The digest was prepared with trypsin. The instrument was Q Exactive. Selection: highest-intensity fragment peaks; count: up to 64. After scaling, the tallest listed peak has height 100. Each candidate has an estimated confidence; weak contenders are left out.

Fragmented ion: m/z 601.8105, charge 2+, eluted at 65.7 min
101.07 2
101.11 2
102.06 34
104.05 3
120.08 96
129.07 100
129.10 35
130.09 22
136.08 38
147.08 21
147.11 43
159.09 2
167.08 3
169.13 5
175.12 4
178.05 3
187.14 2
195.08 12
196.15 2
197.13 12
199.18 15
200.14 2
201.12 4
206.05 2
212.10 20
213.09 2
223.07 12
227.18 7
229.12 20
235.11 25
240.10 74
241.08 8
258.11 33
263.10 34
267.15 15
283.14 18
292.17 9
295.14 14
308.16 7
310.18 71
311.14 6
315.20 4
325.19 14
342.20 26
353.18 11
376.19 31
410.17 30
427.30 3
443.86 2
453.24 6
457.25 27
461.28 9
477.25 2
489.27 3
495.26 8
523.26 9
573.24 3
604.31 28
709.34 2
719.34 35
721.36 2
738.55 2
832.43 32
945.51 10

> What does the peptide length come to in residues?
The peptide has 9 residues.

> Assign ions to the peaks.
y1 (147.11); y2 (310.18); y3 (457.25); y4 (604.31); y5 (719.34); y6 (832.43); y7 (945.51); b2 (258.11); y1-H2O (129.10); y1-NH3 (130.09); y2-H2O (292.17); b2-H2O (240.10); b2-NH3 (241.08); b3-H2O (353.18); a1 (102.06); int(II-CO) (199.18); int(ID-CO) (201.12); int(II) (227.18); int(ID) (229.12); int(DF-CO) (235.11); int(DF) (263.10); int(FF-CO) (267.15); int(FY-CO) (283.14); int(FF) (295.14); int(FY) (311.14); int(IID) (342.20); int(IDF) (376.19); int(DFF) (410.17); int(IIDF) (489.27); int(IDFF) (523.26); int(DFFY) (573.24); Q immonium (101.07); K immonium (101.11); F immonium (120.08); Y immonium (136.08)

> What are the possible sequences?
EQIIDFFYK (very strong)

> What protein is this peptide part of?
DNA-directed RNA polymerase subunit beta (rpoB, A0AA87NM94, Treponema medium), residues 211 to 219.

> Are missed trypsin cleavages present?
Zero missed sites.

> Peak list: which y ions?
y1, y2, y3, y4, y5, y6 and y7.

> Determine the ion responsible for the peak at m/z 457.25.
The peak at m/z 457.25 is the ion y3, which here means the last 3 residues (FYK), charge 1+.